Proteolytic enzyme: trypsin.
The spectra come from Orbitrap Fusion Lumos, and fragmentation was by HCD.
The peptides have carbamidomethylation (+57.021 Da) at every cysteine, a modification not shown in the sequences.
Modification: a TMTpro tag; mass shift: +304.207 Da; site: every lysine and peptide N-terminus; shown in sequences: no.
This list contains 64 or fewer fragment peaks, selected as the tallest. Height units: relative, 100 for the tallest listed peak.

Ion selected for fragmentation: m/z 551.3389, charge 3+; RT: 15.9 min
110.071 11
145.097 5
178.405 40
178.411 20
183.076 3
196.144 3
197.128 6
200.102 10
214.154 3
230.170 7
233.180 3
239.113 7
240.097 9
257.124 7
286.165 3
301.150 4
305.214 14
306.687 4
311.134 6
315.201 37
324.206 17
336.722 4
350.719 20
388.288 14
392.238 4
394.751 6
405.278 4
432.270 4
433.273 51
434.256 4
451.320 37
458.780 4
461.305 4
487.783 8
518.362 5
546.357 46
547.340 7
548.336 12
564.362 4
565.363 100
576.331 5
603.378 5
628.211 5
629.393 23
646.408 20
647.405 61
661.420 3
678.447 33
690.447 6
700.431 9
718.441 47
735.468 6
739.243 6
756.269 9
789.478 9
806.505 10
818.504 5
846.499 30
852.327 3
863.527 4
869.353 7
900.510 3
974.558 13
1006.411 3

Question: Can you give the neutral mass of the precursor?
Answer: The calculation (m/z − 1.00728) × 3 returns 1650.995 Da.

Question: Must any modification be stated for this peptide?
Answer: Negative.

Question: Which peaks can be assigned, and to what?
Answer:
200.102,int(AQ)
257.124,int(QQ)
301.150,int(TAQ)
305.214,whole tag
405.278,a1
433.273,b1
451.320,y1
518.362,a2
546.357,b2
548.336,y2-NH3
565.363,y2
629.393,b3-H2O
647.405,b3
661.420,y3-NH3
678.447,y3
690.447,a4
700.431,b4-H2O
718.441,b4
789.478,y4-NH3
806.505,y4
818.504,a5
846.499,b5
974.558,b6

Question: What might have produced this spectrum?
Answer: QITAQQINK 99%

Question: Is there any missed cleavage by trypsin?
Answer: None were missed.